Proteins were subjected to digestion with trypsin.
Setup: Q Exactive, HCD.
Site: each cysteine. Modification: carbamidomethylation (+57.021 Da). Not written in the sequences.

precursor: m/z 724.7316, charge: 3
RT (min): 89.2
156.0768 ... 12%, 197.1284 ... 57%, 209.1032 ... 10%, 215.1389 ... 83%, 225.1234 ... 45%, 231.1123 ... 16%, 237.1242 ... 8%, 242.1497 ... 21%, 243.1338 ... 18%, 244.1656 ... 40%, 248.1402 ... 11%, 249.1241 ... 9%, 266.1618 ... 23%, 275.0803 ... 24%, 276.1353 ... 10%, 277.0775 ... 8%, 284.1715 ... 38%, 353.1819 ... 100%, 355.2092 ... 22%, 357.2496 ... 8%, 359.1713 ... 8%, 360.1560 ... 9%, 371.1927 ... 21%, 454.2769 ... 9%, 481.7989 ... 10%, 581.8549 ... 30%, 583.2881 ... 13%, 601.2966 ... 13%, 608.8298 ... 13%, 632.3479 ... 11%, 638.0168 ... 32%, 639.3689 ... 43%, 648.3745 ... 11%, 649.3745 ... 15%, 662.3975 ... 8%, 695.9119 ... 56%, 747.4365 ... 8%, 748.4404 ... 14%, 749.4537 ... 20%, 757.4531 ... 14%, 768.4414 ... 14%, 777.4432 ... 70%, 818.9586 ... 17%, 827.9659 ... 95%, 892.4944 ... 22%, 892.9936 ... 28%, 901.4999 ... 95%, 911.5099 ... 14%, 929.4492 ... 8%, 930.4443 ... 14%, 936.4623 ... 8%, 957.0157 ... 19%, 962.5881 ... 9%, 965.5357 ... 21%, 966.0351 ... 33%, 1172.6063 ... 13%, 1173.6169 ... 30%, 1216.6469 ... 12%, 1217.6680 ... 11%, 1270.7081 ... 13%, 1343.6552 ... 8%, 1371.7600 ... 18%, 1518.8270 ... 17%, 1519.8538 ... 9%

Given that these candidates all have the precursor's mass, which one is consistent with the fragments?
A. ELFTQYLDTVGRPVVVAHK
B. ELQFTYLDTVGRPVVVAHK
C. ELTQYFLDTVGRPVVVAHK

Selected: B, ELQFTYLDTVGRPVVVAHK.

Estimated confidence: 99%
Peak identities:
internal PV: 197.1284
internal AH: 209.1032
a2: 215.1389
b2-H2O: 225.1234
internal FT-H2O: 231.1123
internal LQ: 242.1497
b2: 243.1338
internal QF-CO: 248.1402
internal FT: 249.1241
y2-H2O: 266.1618
internal QF: 276.1353
y2: 284.1715
b3-H2O: 353.1819
y3: 355.2092
b3: 371.1927
y4: 454.2769
y9++: 481.7989
y11++: 581.8549
b5-H2O: 601.2966
y12++: 639.3689
y13++: 695.9119
y14-H2O++: 768.4414
y14++: 777.4432
y15-H2O++: 818.9586
y15++: 827.9659
y16-H2O++: 892.4944
y16-NH3++: 892.9936
y16++: 901.4999
y17-NH3++: 957.0157
y9: 962.5881
y17++: 965.5357
y17++ isotope: 966.0351